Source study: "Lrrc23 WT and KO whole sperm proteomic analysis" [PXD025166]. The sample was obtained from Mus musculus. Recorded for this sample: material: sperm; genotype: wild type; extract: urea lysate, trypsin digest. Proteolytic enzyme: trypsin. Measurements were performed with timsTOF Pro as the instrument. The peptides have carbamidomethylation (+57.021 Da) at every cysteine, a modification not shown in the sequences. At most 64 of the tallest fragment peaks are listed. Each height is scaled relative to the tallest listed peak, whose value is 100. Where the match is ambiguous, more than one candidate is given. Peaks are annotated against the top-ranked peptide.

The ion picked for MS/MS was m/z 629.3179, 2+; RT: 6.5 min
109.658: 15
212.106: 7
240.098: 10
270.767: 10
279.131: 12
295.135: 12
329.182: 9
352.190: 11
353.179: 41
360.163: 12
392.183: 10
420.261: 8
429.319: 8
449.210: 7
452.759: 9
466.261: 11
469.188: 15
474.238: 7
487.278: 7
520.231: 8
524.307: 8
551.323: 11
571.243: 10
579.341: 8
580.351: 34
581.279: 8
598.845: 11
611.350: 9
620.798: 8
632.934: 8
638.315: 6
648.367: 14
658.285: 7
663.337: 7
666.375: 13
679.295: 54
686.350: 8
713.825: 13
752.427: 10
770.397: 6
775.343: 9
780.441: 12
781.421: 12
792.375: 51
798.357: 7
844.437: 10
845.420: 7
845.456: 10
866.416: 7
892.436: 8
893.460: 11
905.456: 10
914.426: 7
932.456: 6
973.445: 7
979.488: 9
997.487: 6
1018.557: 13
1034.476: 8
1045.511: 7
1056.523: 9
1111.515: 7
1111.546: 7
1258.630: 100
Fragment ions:
y6 679.295
y7 792.375
b3 353.179
b6-H2O 648.367
y9 1018.557
b6 666.375
b4 466.261
y8 905.456
b2 240.098
b9-NH3 979.488
y7-NH3 775.343
p-NH3 2+ 620.798
b5 579.341
b10 1111.515
y10-H2O 1111.546
a2 212.106
Assignment: QE[-18.0106]LILSNSEDK, 85%; else something unlisted, 15%
Chemical formula: C53H88N14O21
Error: -2.9 ppm
Taxon: Mus musculus
Order taken from the database: Q1-E2, N7-D10